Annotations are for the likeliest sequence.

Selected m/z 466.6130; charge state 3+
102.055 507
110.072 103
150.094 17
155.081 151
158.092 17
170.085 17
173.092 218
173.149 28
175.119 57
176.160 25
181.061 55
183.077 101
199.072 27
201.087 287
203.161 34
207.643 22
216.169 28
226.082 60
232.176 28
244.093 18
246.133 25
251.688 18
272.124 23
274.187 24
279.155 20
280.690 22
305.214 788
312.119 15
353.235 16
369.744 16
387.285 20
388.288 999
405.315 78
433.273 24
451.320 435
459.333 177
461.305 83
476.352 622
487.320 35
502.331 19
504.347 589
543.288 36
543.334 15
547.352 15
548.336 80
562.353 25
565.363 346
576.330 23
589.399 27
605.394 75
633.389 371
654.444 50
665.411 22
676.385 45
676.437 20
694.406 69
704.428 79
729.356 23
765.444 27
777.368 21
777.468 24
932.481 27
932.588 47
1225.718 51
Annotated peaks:
451.320	y1
565.363	y2
694.406	y3
765.444	y4
504.347	b2
633.389	b3
704.428	b4
547.352	y2-H2O
548.336	y2-NH3
487.320	b2-NH3
405.315	a1
476.352	a2
605.394	a3
272.124	AEA internal
102.055	imm E
305.214	intact tag
Proposed peptide: K[TMTpro]AEAENK[TMTpro]
Chance of being right: 80%
Alternative assignments: anything else (prob. 20%)
Precursor neutral mass: 1396.817 Da

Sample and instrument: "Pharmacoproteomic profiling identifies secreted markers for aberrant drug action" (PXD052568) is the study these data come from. The sample is from Homo sapiens. The study profiled the effects of 46 drugs and 8 tool compounds with different levels of liver-injury concern on the secretome of HepaRG hepatocyte-like cells, using TMT-based proteomics. Intracellular thermal proteome profiling was used to link dysregulated mechanisms to extracellular markers. Secretome or cell samples prepared by SP3 with trypsin/LysC digestion, TMT or TMTpro labelling, and high-pH reversed-phase fractionation. Nano-LC C18 (50 cm) separation, data-dependent HCD on Q Exactive or Orbitrap Fusion Lumos. Recorded for this sample: strain: HepaRG. Proteins were proteolysed with trypsin.